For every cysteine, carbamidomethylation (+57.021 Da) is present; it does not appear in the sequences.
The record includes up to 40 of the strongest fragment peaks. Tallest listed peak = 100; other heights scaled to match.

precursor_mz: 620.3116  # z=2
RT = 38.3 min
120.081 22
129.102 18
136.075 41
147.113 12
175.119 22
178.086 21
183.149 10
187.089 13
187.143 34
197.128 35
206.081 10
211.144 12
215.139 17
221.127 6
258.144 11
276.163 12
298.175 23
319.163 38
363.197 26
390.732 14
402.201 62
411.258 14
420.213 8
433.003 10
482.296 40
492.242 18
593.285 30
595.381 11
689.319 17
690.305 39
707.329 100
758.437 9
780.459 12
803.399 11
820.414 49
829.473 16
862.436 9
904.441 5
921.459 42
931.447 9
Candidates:
#1 [Acetyl]-YLTLNTESTR	99%
Modifications: acetylation on the N-terminus
Elemental formula: C53H86N14O20
Theoretical neutral mass: 1238.6143 Da
Mass error: -4.5 ppm
Share of listed intensity explained: 70%
Bonds covered: 9 of 9
Taxon: Homo sapiens
Peak identities: 136.075: immonium Y, 175.119: y1, 178.086: a1, 187.143: internal LT-CO, 197.128: internal LT-H2O, 206.081: b1, 215.139: internal LT, 276.163: y2, 319.163: b2, 363.197: y3, 402.201: b3-H2O, 420.213: b3, 492.242: y4, 593.285: y5, 689.319: y6-H2O, 690.305: y6-NH3, 707.329: y6, 803.399: y7-NH3, 820.414: y7, 904.441: y8-NH3, 921.459: y8

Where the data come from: The sample derives from Homo sapiens. Digest: trypsin. Peptides were fragmented with HCD.